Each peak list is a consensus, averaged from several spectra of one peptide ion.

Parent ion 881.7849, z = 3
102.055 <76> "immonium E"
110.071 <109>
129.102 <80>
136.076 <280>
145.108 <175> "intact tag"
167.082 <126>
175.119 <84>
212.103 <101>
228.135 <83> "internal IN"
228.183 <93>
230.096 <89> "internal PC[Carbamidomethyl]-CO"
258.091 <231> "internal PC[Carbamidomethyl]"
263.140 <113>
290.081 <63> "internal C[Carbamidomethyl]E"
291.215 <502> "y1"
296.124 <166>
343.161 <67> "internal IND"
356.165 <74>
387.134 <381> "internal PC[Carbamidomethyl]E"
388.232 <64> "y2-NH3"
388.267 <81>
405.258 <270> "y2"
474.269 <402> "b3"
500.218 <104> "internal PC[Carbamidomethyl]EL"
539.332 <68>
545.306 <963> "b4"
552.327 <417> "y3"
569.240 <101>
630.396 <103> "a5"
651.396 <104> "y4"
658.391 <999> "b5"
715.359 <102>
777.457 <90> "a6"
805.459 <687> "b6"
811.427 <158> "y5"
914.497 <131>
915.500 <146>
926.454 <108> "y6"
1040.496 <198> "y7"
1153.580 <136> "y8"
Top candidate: [iTRAQ4plex]-ITDAIFPC[Carbamidomethyl]ELSVINDC[Carbamidomethyl]VFNK[iTRAQ4plex]
Posterior probability: 99%
Next best: none in contention
PTMs: an iTRAQ 4-plex tag on the N-terminus, carbamidomethylation on C8, carbamidomethylation on C16 and an iTRAQ 4-plex tag on K20
Formula: C112[13C]6H187N27[15N]2O35S2
Cleavages seen: 12 of 19

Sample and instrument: Origin (species): Plasmodium falciparum. The technique used to fragment the peptides was HCD.